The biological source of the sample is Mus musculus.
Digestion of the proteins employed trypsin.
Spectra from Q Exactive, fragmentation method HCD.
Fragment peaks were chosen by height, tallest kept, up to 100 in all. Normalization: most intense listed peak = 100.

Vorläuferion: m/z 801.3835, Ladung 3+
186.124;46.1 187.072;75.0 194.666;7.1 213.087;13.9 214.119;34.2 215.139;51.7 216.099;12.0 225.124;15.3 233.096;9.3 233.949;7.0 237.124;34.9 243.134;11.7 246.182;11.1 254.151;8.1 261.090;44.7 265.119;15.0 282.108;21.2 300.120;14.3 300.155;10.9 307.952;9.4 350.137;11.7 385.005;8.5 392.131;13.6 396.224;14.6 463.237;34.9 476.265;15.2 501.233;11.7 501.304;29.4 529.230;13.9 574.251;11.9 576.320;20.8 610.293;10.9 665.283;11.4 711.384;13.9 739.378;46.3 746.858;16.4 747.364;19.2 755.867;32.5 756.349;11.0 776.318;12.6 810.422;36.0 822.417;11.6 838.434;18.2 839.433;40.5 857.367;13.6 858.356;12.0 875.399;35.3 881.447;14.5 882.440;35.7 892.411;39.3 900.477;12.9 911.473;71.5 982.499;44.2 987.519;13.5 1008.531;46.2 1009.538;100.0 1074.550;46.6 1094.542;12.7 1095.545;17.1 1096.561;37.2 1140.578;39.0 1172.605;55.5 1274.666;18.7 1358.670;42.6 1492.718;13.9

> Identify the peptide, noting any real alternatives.
1) TYNTNAQVPDSAGTATAYLC(+57.02)GVK (confidence 99%)

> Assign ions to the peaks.
internal SAG = 216.099 | a2 = 237.124 | y2 = 246.182 | b2 = 265.119 | internal PDS-H2O = 282.108 | internal PDS = 300.120 | internal AQVP = 396.224 | y4 = 463.237 | internal PDSAGT = 529.230 | y5 = 576.320 | b6 = 665.283 | y6 = 739.378 | y15-H2O++ = 746.858 | y15-NH3++ = 747.364 | y15++ = 755.867 | b7-NH3 = 776.318 | y7 = 810.422 | b8-NH3 = 875.399 | b8 = 892.411 | y8 = 911.473 | y9 = 982.499 | y11 = 1140.578 | y15-H2O = 1492.718